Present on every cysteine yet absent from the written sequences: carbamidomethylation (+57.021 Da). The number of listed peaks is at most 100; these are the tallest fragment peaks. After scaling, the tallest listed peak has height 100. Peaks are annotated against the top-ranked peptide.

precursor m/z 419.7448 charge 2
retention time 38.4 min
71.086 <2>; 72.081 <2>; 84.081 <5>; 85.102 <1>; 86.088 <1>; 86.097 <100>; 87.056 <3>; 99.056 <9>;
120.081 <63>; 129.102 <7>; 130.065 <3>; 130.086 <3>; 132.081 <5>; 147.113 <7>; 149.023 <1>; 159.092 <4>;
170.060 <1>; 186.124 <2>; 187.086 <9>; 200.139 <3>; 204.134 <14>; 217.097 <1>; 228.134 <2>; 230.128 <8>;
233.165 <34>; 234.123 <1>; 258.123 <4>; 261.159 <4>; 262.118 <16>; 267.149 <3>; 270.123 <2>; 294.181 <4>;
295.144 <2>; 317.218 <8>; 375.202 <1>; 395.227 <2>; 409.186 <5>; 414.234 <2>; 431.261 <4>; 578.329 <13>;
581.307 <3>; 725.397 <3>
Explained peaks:
147.113 y1 +K
204.134 y2 +G
317.218 y3 +I
431.261 y4 +N
578.329 y5 +F
725.397 y6 +F
261.159 b2 +LF
129.102 y1-H2O
130.086 y1-NH3
186.124 y2-H2O
414.234 y4-NH3
233.165 a2
200.139 internal NI-CO
228.134 internal NI
234.123 internal FN-CO
262.118 internal FN
267.149 internal FF-CO
295.144 internal FF
375.202 internal FNI
409.186 internal FFN
84.081 Imm-K-NH3
86.097 Imm-L/I
87.056 Imm-N
120.081 Imm-F
Best match: LFFNIGK - 0.99
Chemical formula: C42H63N9O9 | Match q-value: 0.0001 | From protein: Extracellular protein (VSAL_II0252, B6EQM9) | Order not fixed by the main ion series: none

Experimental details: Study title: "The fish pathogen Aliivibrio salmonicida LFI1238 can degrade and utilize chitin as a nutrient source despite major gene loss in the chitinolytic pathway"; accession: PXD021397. organism=Aliivibrio salmonicida LFI1238. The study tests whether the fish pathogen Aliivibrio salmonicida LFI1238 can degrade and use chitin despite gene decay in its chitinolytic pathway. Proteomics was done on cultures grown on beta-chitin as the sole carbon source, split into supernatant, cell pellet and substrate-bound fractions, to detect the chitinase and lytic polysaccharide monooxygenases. Conditions of this sample: strain: LFI1238; medium: minimal medium with 1% beta-chitin as sole carbon source; time: mid-exponential phase. Digestion of the proteins employed trypsin. Note that the data were acquired on Q Exactive with HCD fragmentation.